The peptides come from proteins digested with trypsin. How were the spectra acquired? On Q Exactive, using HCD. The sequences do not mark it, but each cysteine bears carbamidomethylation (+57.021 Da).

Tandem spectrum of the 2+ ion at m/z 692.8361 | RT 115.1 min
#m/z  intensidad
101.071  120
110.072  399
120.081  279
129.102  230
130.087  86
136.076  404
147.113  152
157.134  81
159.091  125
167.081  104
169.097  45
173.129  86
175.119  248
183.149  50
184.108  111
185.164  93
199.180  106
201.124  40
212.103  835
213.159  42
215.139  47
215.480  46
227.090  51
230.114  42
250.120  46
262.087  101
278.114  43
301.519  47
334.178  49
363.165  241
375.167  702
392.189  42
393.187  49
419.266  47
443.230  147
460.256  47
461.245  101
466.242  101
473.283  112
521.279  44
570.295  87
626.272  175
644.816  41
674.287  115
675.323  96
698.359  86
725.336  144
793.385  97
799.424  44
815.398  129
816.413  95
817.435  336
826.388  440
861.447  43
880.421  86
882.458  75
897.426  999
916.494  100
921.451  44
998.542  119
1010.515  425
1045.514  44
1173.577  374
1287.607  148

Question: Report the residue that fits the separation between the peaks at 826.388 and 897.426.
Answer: They sit 71.038 apart, and that matches alanine (A) (residue mass 71.037).

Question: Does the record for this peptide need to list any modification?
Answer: Modifications to report: none.

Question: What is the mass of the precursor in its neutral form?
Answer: The expression (m/z − 1.00728) × 2 evaluates to 1383.658 Da.

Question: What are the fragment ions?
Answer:
m/z 897.426: y8
m/z 212.103: b2
m/z 375.167: b3
m/z 826.388: y7
m/z 1010.515: y9
m/z 136.076: immonium Y
m/z 1173.577: y10
m/z 120.081: immonium F
m/z 175.119: y1
m/z 626.272: y5
m/z 1287.607: y11
m/z 725.336: y6
m/z 184.108: a2
m/z 466.242: y4
m/z 173.129: TV-CO internal
m/z 250.120: NY-CO internal
m/z 278.114: NY internal
m/z 392.189: y3-NH3
m/z 201.124: TV internal

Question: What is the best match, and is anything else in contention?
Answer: PNYIATVCGSFR (confident, 99%)

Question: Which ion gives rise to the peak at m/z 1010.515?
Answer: At m/z 1010.515 the ion is y9, which denotes the last 9 residues (IATVCGSFR), charge 1+.

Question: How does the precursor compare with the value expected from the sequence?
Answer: theoretical_mz=692.8375; error=-2.1 ppm.

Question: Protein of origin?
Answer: DNA polymerase (POLB, A0A8V0ZBR9, Gallus gallus), residues 267 to 278.

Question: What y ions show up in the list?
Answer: y1, y4, y5, y6, y7, y8, y9, y10 and y11.